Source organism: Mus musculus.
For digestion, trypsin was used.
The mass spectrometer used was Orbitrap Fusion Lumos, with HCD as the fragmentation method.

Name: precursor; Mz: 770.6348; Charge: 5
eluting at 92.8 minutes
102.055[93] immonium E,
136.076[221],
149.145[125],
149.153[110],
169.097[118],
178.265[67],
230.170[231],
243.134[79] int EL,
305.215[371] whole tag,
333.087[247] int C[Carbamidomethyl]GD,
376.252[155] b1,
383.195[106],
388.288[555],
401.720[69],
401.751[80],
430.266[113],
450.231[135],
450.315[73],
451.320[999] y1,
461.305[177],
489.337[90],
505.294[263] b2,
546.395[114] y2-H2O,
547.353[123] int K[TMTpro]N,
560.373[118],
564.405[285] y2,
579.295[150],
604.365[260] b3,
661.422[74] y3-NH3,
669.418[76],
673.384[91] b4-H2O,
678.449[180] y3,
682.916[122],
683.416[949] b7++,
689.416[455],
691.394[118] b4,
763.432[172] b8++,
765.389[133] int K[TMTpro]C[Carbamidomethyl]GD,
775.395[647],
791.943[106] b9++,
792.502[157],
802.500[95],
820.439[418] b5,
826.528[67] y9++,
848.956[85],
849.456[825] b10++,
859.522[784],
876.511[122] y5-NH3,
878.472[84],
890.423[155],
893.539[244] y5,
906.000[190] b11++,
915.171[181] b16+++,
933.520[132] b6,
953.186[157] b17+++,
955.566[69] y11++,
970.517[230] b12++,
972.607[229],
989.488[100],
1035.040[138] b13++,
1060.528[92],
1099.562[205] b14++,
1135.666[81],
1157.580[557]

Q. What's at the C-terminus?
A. Lysine (K)

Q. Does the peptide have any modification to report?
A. Yes, the peptide bears a TMTpro tag on the N-terminus, a TMTpro tag on K7, carbamidomethylation on C8, a TMTpro tag on K16 and a TMTpro tag on K23.

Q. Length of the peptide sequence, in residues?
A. 23 residues long.

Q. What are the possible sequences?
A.
* [TMTpro]-AEVSELK[TMTpro]C[Carbamidomethyl]GDLEEELK[TMTpro]NVTNNLK[TMTpro] | 99%

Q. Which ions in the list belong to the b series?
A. b1, b2, b3, b4, b5, b6, b7, b8, b9, b10, b11, b12, b13, b14, b16 and b17.

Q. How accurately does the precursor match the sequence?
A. The computed m/z is 770.6342; the error is therefore +0.7 ppm.